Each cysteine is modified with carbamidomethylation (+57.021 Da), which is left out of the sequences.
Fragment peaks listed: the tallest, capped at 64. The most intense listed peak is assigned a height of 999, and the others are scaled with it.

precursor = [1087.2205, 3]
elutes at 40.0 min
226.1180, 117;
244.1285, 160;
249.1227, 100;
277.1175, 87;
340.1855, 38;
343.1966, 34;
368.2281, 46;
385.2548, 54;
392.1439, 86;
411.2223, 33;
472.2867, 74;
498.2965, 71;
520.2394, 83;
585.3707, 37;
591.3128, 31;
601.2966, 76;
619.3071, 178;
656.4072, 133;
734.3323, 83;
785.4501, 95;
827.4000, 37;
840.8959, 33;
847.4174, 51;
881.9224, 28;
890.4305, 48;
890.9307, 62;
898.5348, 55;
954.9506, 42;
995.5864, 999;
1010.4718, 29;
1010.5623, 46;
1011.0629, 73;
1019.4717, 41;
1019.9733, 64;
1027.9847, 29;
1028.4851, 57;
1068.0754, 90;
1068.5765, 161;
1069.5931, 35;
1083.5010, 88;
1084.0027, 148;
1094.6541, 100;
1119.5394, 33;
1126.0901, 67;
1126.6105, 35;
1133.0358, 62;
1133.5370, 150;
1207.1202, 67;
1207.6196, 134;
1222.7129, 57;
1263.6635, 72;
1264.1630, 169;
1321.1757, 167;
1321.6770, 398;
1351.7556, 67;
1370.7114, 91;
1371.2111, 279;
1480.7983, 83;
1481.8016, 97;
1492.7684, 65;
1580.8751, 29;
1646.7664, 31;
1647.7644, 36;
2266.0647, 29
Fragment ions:
385.2548  y3+
472.2867  y4+
585.3707  y5+
656.4072  y6+
785.4501  y7+
898.5348  y8+
995.5864  y9+
498.2965  y9++
1094.6541  y10+
1222.7129  y11+
1351.7556  y12+
1480.7983  y13+
1010.5623  y18++
1068.0754  y19++
1207.1202  y21++
1263.6635  y22++
1321.1757  y23++
1370.7114  y24++
277.1175  b2+
392.1439  b3+
520.2394  b4+
619.3071  b5+
734.3323  b6+
847.4174  b7+
1010.4718  b8+
840.8959  b14++
890.4305  b15++
954.9506  b16++
1019.4717  b17++
1083.5010  b18++
1133.0358  b19++
368.2281  y3-NH3+
601.2966  b5-H2O+
881.9224  b15-NH3++
249.1227  a2+
591.3128  a5+
244.1285  DK internal
340.1855  PLE internal
343.1966  DKV internal
411.2223  PLEA internal
890.9307  b15++ isotope
1011.0629  y18++ isotope
1019.9733  b17++ isotope
1068.5765  y19++ isotope
1084.0027  b18++ isotope
1133.5370  b19++ isotope
1207.6196  y21++ isotope
1264.1630  y22++ isotope
1321.6770  y23++ isotope
1371.2111  y24++ isotope
1481.8016  y13+ isotope
Best hit: FEDKVDLYDDRGNLVEEQVPLEALSPLR
Estimated probability: 99%
Next best: nothing close
PTMs: none; Calculated monoisotopic mass: 3258.6408 Da; Error: -0.4 ppm; Explained intensity: 90%; Cleavages seen: 21 of 27; Species: Methanothermobacter thermautotrophicus; Residues whose order the peaks leave open: F1-E2, R11-L14, P26-R28

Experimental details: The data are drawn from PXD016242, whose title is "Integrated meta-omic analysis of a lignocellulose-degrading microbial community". Sample conditions: organism: SEM1b microbial consortium (Ruminiclostridium thermocellum, Coprothermobacter proteolyticus, Methanothermobacter thermautotrophicus and others); material: cells from culture; medium: spruce cellulose medium; time: 18 h. The digestion used trypsin. Tandem mass spectra were obtained on Q Exactive by means of HCD fragmentation.